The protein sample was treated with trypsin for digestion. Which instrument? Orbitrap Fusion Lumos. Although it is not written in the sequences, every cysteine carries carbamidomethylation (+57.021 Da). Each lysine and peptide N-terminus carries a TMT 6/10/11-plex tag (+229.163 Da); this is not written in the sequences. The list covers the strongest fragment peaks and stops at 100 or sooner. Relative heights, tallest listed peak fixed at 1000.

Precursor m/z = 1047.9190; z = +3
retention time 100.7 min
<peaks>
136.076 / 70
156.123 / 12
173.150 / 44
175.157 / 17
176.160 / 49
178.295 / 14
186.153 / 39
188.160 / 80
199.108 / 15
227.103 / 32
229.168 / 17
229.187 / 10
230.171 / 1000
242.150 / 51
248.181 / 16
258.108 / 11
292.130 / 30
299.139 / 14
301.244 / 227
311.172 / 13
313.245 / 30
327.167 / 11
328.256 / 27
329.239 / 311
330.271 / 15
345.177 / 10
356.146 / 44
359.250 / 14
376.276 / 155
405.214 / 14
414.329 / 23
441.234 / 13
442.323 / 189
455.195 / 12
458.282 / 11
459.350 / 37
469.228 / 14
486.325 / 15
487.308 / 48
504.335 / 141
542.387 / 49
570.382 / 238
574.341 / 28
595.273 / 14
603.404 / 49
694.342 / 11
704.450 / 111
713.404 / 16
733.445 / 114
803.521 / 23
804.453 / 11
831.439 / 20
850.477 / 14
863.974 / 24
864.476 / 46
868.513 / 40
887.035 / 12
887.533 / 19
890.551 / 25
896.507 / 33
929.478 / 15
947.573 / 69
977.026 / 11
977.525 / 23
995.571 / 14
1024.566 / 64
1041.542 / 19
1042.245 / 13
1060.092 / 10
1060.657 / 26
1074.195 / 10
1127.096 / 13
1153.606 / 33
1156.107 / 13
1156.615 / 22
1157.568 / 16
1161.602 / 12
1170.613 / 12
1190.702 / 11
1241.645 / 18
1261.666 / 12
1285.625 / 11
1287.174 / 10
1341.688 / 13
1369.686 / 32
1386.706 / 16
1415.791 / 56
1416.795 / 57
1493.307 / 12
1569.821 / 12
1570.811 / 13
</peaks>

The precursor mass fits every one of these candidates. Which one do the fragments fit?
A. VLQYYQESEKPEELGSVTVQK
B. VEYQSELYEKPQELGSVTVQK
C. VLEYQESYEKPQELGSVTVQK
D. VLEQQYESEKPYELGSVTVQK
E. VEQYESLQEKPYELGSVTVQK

The answer is A. b and y ions matched: 21 for A, 14 for B, 14 for C, 12 for D and 12 for E.

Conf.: 99%
Labelled peaks:
230.17  tag ion
329.24  b1
570.38  b3
301.24  a1
442.32  b2
376.28  y1
504.34  y2
733.45  b4
704.45  y4
136.08  imm(Y)
947.57  y7
1024.57  b6
1416.80  y11 13C
1415.79  y11
242.15  LQ internal
542.39  a3
603.40  y3
487.31  y2-NH3
864.48  b10++ 13C
356.15  PEE internal
868.51  a5
896.51  b5
1153.61  b7
1369.69  b9
227.10  PE internal
292.13  QY internal
574.34  SEK internal
1060.66  y8
890.55  y6
863.97  b10++
414.33  a2
803.52  y5
977.53  b12++ 13C
1041.54  b13++
887.53  y12++ 13C
713.40  EKPE internal
486.33  y2-H2O
199.11  PE-CO internal
469.23  PEEL internal
359.25  y1-NH3
405.21  LQY internal
1042.25  parent-NH3+++
1341.69  a9
1261.67  b18-NH3++
455.20  QYY internal
887.04  y12++
1161.60  b16-NH3++
977.03  b12++
258.11  QE internal
345.18  GSVT internal